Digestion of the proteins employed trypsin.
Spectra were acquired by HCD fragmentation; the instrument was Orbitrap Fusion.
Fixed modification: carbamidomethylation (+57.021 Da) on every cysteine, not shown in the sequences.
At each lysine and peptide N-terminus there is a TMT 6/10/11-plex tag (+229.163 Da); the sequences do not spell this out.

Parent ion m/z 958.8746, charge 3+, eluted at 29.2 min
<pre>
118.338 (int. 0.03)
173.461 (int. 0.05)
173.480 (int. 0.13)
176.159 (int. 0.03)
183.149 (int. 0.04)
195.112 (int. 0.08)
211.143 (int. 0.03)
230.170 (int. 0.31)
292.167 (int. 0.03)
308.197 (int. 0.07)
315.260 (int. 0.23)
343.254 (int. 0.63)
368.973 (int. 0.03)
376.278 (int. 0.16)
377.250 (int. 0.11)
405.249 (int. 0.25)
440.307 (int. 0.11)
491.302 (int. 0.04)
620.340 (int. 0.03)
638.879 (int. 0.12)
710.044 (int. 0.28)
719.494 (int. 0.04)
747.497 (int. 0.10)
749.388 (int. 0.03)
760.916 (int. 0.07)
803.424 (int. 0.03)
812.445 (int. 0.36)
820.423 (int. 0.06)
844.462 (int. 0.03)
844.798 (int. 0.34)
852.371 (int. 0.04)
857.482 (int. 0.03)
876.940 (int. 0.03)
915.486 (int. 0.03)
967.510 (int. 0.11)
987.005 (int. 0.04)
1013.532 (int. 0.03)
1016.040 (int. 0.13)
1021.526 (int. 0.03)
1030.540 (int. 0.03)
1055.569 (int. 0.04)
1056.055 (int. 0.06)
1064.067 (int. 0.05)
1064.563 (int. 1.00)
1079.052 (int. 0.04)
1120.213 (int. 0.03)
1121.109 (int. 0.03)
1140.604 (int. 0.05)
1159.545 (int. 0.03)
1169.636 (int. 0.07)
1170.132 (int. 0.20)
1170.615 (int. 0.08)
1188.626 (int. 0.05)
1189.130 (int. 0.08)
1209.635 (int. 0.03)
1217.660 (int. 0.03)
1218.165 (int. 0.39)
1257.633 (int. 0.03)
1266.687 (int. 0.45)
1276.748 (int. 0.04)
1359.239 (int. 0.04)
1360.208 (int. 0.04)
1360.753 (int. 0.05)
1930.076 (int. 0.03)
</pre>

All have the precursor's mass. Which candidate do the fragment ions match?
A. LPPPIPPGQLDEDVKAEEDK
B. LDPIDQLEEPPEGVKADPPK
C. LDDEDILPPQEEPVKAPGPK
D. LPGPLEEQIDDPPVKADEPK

Option A.

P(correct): 0.99
Ions assigned: int(PI-CO) 183.149 | int(PP) 195.112 | int(PI) 211.143 | intact tag 230.170 | int(PPP) 292.167 | int(PPI) 308.197 | a1 315.260 | b1 343.254 | y1 376.278 | int(PPPI) 405.249 | b2 440.307 | y2 491.302 | y3 620.340 | y7++ 638.879 | b5 747.497 | y4 749.388 | y9++ 760.916 | y18+++ 812.445 | y5 820.423 | y19+++ 844.798 | y13++ 967.510 | y14++ 1016.040 | y15-H2O++ 1055.569 | y15-NH3++ 1056.055 | y15++ 1064.563 | y16++ 1121.109 | y17++ 1169.636 | y17++ iso1 1170.132 | y18-NH3++ 1209.635 | y18++ 1218.165 | y19++ 1266.687 | y7 1276.748